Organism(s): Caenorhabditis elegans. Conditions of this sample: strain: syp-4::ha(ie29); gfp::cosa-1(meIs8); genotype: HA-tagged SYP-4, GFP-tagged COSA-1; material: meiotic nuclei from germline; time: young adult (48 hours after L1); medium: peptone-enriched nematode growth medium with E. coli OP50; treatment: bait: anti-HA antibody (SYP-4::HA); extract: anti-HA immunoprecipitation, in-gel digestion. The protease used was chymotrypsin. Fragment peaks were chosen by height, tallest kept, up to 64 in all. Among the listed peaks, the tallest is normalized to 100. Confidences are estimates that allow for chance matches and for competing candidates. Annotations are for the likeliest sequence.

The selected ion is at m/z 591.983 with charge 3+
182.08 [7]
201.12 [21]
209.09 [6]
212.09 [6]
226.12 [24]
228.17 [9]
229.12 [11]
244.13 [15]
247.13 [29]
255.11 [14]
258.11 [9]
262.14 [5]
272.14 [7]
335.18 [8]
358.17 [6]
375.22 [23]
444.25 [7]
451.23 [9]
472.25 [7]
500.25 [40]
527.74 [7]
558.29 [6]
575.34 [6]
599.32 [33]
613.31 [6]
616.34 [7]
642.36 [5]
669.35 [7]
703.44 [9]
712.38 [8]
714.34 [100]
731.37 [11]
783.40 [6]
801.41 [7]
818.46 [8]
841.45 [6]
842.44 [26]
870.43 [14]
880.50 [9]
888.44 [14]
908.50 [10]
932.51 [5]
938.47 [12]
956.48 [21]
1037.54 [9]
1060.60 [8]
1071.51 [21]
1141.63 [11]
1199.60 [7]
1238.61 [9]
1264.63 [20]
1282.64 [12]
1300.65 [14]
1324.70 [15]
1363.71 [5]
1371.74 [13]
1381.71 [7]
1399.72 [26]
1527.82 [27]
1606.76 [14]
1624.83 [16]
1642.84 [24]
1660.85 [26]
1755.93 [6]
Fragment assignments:
247.13  y2+
375.22  y3+
575.34  y5+
703.44  y6+
818.46  y7+
932.51  y8+
1060.60  y9+
272.14  b2+
500.25  b4+
599.32  b5+
714.34  b6+
842.44  b7+
956.48  b8+
1071.51  b9+
1199.60  b10+
1300.65  b11+
1399.72  b12+
1527.82  b13+
1642.84  b14+
229.12  y2-H2O+
255.11  b2-NH3+
938.47  b8-H2O+
527.74  b9-NH3++
1282.64  b11-H2O+
1381.71  b12-H2O+
1624.83  b14-H2O+
201.12  int(TV)
228.17  int(VK)
244.13  int(DK)
358.17  int(DKN)
444.25  int(DKTV)
Proposed peptides:
- DRVEVDKNDKTVKDL, very strong
Theoretical neutral mass: 1772.9268 Da; Matched intensity: 64%; Organism: Caenorhabditis elegans; Observed mass: 1772.927 Da; Cleavage: one end was not made by the enzyme